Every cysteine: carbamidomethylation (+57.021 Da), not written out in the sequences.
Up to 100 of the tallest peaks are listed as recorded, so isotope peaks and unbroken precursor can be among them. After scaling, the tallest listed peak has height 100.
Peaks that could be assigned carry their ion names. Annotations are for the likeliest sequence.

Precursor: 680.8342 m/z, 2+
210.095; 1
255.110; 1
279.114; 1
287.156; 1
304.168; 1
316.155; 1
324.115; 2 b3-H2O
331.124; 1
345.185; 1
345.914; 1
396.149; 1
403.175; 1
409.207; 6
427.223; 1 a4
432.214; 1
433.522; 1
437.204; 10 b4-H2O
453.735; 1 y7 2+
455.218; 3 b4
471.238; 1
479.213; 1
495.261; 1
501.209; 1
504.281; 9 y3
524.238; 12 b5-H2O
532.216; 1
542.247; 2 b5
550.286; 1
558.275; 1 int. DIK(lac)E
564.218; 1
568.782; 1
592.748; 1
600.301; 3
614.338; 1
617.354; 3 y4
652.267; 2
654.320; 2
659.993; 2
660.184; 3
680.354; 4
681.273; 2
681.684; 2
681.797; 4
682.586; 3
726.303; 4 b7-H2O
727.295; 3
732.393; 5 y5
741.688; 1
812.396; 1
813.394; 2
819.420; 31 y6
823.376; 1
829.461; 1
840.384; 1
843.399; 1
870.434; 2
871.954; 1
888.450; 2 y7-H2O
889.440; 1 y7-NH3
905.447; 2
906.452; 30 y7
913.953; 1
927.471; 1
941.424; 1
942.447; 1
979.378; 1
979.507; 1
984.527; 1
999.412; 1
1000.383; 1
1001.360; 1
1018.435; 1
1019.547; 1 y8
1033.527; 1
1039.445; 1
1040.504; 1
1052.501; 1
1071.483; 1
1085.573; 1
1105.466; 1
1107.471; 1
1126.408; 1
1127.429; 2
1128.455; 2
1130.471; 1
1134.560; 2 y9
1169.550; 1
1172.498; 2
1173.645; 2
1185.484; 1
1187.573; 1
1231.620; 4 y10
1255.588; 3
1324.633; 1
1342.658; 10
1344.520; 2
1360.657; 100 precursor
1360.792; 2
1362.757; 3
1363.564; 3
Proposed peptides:
* EPDLSSDIK(lac)ER (confidence 0.75)
* something unlisted (confidence 0.25)
Precursor neutral mass: 1359.654 Da

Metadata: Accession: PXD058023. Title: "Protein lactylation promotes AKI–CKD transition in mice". The origin of the sample is Mus musculus. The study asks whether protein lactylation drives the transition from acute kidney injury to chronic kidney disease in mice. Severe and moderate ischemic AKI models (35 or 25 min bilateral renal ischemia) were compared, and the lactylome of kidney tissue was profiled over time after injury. The peptides come from proteins digested with trypsin. Measured on timsTOF Pro. Charge deconvolution was applied to those fragments whose charge was readable.